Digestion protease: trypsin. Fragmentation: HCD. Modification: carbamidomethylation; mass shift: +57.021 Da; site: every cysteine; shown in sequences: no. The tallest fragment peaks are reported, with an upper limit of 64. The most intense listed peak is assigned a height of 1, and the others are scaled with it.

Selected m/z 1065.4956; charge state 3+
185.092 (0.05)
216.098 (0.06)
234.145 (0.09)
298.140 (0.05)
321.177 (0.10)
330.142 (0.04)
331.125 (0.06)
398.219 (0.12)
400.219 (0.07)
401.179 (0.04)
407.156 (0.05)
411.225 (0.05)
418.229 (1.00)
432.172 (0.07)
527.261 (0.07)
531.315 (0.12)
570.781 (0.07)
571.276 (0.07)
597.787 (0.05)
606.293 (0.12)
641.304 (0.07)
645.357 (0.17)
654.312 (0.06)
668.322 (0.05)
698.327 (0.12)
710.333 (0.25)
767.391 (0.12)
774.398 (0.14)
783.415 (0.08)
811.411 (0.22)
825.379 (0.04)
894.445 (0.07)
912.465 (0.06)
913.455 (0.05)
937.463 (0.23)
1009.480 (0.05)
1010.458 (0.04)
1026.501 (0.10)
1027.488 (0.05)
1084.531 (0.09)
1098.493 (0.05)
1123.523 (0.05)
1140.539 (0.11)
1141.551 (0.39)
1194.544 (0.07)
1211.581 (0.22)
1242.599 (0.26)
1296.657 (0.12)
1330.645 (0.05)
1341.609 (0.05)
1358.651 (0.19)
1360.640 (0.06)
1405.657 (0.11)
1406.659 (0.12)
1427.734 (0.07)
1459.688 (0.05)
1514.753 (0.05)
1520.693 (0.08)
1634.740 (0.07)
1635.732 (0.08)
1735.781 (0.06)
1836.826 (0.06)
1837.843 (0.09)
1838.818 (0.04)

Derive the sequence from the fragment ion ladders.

The precursor, m/z 1065.4956 with charge state 3+, has neutral mass 3193.465 Da.

y ladder, read from the C-terminal end, beginning with water plus a proton (19.018):
y2 234.145: +215.127 = a mass that would fit K + S
y3 321.177: +87.032 = S
y4 418.229: +97.052 = P
y5 531.315: +113.086 = L/I
y6 645.357: +114.042 = N
y7 774.398: +129.041 = E
y8 937.463: +163.065 = Y
y9 1084.531: +147.068 = F
y10 1141.551: +57.020 = G
y11 1242.599: +101.048 = T
y12 1405.657: +163.058 = Y
y13 1520.693: +115.036 = D
y14 1634.740: +114.047 = N
y15 1735.781: +101.041 = T
y16 1836.826: +101.045 = T
From the final y ion to the full peptide (MH+): 1357.65 = residues left unassigned

b series from the N-terminal end, starting value H+ (1.007):
b 398.219: +397.212 = residues left unassigned
b 527.261: +129.042 = E
b 641.304: +114.043 = N
b 698.327: +57.023 = G
b 811.411: +113.084 = L/I
b 912.465: +101.054 = T
b 1026.501: +114.036 = N
b 1140.539: +114.038 = N
b 1211.581: +71.042 = A
b 1358.651: +147.070 = F
b 1459.688: +101.037 = T

Together the steps give [gap 397.212]ENGLTNNAFTTNDYTGFYENLPS[gap 215.127], with each open stretch written as its mass. Mass does not tell L from I, so L stands for either.

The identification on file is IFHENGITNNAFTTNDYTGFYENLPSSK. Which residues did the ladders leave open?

397.212: IFH, 397.211 by calculation
215.127: SK, 215.127 by calculation
Its calculated mass is 3193.463 Da, and the precursor gives 3193.465.

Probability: 99%
Ion assignments: internal PS 185.09 | internal TN 216.10 | y2 234.15 | y3 321.18 | internal TNN 330.14 | internal TND 331.13 | b3 398.22 | y4-H2O 400.22 | internal TNNA 401.18 | internal YEN 407.16 | y4 418.23 | internal TTND 432.17 | b4 527.26 | y5 531.32 | b10(2+) 570.78 | y10(2+) 571.28 | b11-NH3(2+) 597.79 | b11(2+) 606.29 | b5 641.30 | y6 645.36 | b6 698.33 | y7 774.40 | a7 783.42 | b7 811.41 | b8-H2O 894.45 | b8 912.47 | y8 937.46 | b9-NH3 1009.48 | b9 1026.50 | y9 1084.53 | b10-NH3 1123.52 | b10 1140.54 | y10 1141.55 | b11-NH3 1194.54 | b11 1211.58 | y11 1242.60 | a12 1330.65 | b12 1358.65 | y12 1405.66 | y12 isotope 1406.66 | b13 1459.69 | y13 1520.69 | y14 1634.74 | y14 isotope 1635.73 | y15 1735.78 | y16 1836.83 | y16 isotope 1837.84